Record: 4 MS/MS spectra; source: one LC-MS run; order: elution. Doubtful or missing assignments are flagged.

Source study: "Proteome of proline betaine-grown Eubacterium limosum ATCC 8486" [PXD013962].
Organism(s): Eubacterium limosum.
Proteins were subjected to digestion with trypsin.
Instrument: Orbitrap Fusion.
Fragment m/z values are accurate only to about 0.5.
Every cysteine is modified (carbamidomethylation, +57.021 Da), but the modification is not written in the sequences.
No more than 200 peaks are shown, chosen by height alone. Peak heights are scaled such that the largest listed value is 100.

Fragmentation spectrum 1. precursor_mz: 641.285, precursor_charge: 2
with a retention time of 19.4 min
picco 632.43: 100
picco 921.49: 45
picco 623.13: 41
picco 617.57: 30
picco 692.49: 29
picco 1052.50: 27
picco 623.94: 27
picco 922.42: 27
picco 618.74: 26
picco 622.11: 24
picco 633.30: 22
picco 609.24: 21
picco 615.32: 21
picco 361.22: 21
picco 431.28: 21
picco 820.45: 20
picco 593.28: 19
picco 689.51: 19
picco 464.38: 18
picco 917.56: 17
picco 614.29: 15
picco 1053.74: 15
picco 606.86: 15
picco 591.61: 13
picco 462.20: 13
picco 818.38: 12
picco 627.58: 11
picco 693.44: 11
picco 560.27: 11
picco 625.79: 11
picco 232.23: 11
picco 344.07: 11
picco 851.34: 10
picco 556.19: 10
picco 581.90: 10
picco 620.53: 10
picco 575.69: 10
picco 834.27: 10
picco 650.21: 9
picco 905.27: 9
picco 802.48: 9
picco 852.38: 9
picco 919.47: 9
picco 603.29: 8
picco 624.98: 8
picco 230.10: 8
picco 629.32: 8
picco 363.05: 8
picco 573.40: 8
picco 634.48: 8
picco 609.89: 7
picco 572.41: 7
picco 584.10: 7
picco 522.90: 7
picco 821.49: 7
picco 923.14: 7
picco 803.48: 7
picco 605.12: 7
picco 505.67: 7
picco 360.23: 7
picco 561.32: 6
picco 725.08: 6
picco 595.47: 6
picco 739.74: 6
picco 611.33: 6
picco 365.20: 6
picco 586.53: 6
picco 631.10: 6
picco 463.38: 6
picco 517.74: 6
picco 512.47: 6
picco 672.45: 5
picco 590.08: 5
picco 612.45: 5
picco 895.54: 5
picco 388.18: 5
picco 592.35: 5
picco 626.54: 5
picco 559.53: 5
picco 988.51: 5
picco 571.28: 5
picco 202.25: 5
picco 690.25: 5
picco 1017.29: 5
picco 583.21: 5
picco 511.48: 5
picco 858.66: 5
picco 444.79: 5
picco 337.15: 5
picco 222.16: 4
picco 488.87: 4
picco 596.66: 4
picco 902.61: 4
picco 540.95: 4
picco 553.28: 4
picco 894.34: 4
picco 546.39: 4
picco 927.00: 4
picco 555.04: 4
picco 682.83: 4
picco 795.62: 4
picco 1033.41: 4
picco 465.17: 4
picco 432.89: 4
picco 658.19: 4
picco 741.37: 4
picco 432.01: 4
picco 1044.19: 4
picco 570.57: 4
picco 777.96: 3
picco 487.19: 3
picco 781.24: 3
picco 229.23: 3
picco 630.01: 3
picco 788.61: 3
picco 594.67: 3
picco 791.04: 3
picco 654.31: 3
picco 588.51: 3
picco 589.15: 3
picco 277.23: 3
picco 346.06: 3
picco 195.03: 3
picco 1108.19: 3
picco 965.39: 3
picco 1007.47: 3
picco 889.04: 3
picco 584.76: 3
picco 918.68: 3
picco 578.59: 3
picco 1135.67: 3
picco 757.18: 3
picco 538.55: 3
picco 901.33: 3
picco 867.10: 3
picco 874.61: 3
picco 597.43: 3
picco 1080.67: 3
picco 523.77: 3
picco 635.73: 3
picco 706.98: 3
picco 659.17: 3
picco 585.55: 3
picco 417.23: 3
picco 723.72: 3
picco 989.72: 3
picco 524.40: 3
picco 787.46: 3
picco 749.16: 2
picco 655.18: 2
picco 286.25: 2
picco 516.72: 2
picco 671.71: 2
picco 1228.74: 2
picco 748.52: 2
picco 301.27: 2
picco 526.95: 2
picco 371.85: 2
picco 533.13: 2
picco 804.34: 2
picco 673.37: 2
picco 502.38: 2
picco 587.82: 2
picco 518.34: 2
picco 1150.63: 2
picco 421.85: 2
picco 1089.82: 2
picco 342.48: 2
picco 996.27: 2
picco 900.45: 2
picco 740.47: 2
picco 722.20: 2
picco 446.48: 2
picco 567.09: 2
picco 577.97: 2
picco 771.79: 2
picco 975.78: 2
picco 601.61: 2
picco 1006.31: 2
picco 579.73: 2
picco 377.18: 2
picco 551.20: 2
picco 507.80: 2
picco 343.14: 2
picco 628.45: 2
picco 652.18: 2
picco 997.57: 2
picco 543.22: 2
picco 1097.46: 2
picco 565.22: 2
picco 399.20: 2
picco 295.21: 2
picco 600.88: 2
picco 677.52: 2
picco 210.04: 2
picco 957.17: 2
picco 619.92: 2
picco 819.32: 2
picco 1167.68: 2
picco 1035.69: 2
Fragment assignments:
* 230.10 = b2
* 344.07 = b3-NH3
* 361.22 = b3
* 462.20 = b4
* 464.38 = y4
* 593.28 = y5
* 632.43 = precursor-H2O 2+
* 692.49 = y6
* 693.44 = y6 M+1
* 802.48 = y7-H2O
* 818.38 = b7
* 819.32 = b7 M+1
* 820.45 = y7
* 821.49 = y7 M+1
* 919.47 = b8
* 921.49 = y8
* 922.42 = y8 M+1
* 1052.50 = y9
Plausible peptides:
- NN(+0.98)MTQVETSEK [0.65]
- N(+0.98)NMTQVETSEK [0.35]

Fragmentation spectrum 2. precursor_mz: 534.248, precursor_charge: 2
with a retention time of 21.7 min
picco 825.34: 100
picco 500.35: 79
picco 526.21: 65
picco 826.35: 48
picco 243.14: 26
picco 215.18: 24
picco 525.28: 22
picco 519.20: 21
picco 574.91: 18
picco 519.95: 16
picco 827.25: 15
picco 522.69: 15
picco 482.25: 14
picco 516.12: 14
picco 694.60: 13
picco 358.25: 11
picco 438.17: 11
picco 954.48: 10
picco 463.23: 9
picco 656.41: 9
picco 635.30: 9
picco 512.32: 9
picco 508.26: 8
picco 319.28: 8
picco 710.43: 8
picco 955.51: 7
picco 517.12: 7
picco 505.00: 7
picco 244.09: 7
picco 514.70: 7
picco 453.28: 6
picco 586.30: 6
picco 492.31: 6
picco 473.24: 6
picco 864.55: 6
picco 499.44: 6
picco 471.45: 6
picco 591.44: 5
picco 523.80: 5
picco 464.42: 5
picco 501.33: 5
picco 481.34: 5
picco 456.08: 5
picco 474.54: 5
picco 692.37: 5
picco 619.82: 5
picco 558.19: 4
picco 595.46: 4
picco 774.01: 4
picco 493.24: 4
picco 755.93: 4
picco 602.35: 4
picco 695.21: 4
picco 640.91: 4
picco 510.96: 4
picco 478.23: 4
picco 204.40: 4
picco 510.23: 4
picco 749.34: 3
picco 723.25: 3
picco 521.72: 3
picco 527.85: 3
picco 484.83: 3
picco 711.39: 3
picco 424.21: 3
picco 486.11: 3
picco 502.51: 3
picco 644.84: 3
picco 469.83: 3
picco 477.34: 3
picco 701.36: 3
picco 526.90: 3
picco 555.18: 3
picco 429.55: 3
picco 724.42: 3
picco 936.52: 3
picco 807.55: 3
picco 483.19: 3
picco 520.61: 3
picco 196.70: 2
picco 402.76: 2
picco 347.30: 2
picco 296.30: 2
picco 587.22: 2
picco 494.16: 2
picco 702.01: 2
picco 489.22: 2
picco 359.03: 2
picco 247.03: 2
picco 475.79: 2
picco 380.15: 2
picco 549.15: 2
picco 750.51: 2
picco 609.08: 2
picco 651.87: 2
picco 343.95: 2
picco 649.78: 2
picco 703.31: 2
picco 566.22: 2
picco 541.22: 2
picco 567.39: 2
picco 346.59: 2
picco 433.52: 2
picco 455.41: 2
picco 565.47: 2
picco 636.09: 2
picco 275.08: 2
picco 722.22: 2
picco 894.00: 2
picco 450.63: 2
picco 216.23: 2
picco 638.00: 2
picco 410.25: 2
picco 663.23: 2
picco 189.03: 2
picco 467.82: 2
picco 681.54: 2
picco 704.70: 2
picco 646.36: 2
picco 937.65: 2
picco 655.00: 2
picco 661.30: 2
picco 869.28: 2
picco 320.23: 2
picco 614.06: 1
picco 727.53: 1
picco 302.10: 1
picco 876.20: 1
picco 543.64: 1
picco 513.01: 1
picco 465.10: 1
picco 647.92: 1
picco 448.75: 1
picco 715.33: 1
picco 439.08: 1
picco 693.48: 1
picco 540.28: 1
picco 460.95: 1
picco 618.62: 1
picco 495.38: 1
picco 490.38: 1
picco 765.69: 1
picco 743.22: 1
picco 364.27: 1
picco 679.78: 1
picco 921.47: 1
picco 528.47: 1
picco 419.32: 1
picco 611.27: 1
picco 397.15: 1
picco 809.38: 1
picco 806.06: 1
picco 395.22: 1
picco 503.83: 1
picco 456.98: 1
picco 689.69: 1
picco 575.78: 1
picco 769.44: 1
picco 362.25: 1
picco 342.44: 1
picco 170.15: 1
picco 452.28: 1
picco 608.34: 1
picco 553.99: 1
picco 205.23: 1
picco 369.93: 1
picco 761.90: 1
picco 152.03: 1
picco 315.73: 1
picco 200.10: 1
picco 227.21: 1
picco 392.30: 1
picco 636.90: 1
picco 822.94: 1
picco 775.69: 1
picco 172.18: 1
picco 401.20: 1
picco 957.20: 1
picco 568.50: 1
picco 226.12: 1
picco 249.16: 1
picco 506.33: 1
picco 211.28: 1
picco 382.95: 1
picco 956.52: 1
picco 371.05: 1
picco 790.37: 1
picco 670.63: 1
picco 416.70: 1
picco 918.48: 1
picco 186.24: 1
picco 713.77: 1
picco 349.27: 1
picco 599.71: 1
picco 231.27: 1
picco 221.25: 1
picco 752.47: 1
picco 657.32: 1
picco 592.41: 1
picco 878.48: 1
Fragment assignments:
* 215.18 = a2
* 243.14 = b2
* 319.28 = y3
* 358.25 = b3
* 473.24 = b4
* 482.25 = y4
* 483.19 = y4 M+1
* 525.28 = precursor-H2O 2+
* 526.21 = precursor-NH3 2+
* 586.30 = b5
* 587.22 = b5 M+1
* 595.46 = y5
* 692.37 = y6-H2O
* 693.48 = y6-H2O M+1
* 710.43 = y6
* 711.39 = y6 M+1
* 749.34 = b6
* 750.51 = b6 M+1
* 825.34 = y7
* 826.35 = y7 M+1
* 954.48 = y8
* 955.51 = y8 M+1
Plausible peptides:
- IEDDIYN(+0.98)GK [0.99]
PTMs: deamidation on N7
Molecular formula: C46H70N10O19
Calculated mass: 1066.4819 Da
Bond coverage: 6 of 8

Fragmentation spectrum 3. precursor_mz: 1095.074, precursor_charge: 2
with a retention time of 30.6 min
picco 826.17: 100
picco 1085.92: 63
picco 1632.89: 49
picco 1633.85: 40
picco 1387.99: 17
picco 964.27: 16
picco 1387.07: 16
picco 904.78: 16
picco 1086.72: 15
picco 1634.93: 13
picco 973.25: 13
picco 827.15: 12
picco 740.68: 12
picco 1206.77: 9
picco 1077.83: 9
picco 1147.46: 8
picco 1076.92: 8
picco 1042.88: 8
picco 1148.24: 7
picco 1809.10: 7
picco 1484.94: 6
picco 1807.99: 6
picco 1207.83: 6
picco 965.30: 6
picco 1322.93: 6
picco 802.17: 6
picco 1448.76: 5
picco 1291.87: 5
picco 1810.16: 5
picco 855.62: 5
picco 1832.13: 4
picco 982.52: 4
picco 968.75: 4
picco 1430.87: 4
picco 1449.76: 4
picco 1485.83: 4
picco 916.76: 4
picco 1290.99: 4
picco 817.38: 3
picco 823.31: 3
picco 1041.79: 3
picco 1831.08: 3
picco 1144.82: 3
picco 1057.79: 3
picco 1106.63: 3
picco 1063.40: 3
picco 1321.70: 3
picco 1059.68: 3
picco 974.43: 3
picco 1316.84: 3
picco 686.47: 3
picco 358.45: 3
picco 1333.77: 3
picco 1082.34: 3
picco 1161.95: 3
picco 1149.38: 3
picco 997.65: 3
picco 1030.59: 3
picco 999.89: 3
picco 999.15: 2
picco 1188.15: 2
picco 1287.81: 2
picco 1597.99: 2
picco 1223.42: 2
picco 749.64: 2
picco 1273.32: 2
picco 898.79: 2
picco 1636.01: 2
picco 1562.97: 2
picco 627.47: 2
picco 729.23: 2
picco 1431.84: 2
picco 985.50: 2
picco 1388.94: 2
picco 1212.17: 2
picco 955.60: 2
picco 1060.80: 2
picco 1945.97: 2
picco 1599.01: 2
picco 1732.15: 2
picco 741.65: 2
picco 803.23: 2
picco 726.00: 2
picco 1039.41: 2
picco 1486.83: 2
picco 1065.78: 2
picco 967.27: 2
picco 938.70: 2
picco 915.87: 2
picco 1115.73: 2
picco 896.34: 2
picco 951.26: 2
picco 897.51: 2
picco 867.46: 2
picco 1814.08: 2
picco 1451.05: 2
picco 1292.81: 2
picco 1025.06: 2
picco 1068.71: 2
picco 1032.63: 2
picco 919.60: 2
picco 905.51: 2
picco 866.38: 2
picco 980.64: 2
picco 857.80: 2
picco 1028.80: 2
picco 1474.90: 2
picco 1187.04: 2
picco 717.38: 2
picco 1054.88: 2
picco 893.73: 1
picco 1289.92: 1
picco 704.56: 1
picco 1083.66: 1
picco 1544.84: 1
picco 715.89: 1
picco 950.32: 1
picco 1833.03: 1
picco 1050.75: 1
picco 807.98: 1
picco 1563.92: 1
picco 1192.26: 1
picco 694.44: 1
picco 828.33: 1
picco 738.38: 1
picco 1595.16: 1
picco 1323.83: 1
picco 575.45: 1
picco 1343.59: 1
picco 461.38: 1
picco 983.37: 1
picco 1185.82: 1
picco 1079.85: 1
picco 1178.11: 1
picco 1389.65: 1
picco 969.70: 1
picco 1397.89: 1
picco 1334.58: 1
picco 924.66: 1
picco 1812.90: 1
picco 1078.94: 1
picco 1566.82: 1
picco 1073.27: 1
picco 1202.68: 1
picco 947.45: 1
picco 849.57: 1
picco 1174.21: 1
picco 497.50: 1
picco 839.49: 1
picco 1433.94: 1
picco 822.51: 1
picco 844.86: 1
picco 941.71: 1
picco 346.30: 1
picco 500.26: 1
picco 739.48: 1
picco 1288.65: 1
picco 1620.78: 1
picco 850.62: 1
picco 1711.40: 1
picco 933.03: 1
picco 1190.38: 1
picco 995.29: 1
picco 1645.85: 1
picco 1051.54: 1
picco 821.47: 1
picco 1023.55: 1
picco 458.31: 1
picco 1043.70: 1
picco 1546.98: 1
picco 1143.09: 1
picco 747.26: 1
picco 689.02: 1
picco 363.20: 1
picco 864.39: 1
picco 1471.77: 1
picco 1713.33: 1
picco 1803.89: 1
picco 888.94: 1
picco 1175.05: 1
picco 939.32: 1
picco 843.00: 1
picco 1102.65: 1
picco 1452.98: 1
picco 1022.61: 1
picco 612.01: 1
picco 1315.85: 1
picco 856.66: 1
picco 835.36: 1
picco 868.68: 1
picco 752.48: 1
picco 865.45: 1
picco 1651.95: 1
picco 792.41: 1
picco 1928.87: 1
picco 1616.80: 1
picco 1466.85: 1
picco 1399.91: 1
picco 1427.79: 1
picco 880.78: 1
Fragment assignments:
* 358.45 = y3
* 627.47 = y6
* 686.47 = b6-H2O
* 740.68 = y7
* 741.65 = y7 M+1
* 855.62 = y8
* 856.66 = y8 M+1
* 904.78 = y16 2+
* 968.75 = y9
* 969.70 = y9 M+1
* 973.25 = y17 2+ or b17 2+
* 982.52 = b8
* 983.37 = b8 M+1
* 1085.92 = precursor-H2O 2+
* 1206.77 = y11
* 1207.83 = y11 M+1
* 1316.84 = b11-NH3
* 1321.70 = y12
* 1333.77 = b11
* 1334.58 = b11 M+1
* 1430.87 = b12-H2O
* 1448.76 = b12
* 1449.76 = b12 M+1
* 1484.94 = y13
* 1485.83 = y13 M+1
* 1597.99 = y14
* 1599.01 = y14 M+1
* 1807.99 = y16
* 1809.10 = y16 M+1
* 1831.08 = b16
Plausible peptides:
- ENHPLLYDTHLDLGLVNPK isolated at M+1 [0.99]
PTMs: none
Molecular formula: C99H154N26O30
Calculated mass: 2187.1324 Da
Bond coverage: 10 of 18

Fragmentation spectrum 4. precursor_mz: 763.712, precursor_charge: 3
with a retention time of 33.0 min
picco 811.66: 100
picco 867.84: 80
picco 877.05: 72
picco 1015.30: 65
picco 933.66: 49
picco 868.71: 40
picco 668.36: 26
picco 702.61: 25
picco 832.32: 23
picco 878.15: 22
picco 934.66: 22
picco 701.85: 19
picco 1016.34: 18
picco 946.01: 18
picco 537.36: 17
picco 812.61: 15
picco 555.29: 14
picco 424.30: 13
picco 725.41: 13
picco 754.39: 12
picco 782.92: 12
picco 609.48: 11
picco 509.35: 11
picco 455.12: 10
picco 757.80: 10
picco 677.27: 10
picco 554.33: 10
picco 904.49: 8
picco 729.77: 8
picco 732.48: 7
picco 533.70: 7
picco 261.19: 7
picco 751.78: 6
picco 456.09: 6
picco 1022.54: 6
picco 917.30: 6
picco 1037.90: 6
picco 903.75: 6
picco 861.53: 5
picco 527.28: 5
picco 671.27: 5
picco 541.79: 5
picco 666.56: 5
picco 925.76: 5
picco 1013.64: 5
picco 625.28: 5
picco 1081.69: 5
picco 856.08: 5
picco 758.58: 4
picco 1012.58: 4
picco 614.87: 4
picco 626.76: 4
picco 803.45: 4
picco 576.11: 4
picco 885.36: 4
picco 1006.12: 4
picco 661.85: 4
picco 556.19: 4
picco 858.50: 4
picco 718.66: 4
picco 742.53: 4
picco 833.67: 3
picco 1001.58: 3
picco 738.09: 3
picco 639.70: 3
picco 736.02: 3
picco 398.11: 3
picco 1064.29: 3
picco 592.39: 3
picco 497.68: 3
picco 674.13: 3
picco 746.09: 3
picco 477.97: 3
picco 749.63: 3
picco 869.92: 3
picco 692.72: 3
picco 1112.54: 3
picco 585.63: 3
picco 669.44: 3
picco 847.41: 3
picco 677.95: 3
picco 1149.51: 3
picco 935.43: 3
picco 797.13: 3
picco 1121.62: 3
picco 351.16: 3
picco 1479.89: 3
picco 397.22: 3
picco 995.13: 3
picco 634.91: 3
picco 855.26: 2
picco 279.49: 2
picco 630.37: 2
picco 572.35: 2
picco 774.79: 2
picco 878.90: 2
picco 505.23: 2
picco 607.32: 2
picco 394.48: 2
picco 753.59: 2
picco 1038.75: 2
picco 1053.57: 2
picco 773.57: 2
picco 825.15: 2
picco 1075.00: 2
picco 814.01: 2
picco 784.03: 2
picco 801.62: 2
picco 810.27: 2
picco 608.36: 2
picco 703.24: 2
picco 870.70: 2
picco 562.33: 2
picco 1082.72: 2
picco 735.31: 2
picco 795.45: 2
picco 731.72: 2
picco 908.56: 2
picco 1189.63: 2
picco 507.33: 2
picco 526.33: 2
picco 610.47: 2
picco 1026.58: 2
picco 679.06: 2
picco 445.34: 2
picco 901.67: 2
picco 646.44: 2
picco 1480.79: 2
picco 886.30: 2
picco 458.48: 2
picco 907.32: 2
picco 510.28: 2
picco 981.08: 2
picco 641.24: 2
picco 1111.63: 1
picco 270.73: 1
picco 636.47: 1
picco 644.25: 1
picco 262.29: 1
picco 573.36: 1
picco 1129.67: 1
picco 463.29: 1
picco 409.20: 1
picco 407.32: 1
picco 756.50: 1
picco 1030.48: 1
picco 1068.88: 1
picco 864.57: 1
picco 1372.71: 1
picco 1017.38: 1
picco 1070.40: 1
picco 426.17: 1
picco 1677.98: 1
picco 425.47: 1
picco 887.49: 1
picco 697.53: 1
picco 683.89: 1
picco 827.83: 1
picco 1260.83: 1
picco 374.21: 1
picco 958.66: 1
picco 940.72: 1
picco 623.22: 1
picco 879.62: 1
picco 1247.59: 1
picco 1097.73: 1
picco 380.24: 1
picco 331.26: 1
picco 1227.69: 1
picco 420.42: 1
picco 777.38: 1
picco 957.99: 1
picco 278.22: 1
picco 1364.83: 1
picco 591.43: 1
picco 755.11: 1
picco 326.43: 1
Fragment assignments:
* 261.19 = b2
* 424.30 = b3
* 425.47 = b3 M+1
* 509.35 = a4
* 537.36 = b4
* 668.36 = b5
* 669.44 = b5 M+1
* 677.27 = y18 3+
* 725.41 = b6
* 757.80 = precursor-H2O 3+
* 782.92 = y14 2+
* 811.66 = y15 2+
* 867.84 = y16-H2O 2+
* 877.05 = y16 2+
* 933.66 = y17 2+
* 1012.58 = y9
* 1015.30 = y18 2+
* 1022.54 = b18 2+
* 1479.89 = b13
* 1480.79 = b13 M+1
Plausible peptides:
- FLYIMGENPLVSDPN(+0.98)TNHVK [0.60]
- FLYIMGENPLVSDPNTN(+0.98)HVK [0.35]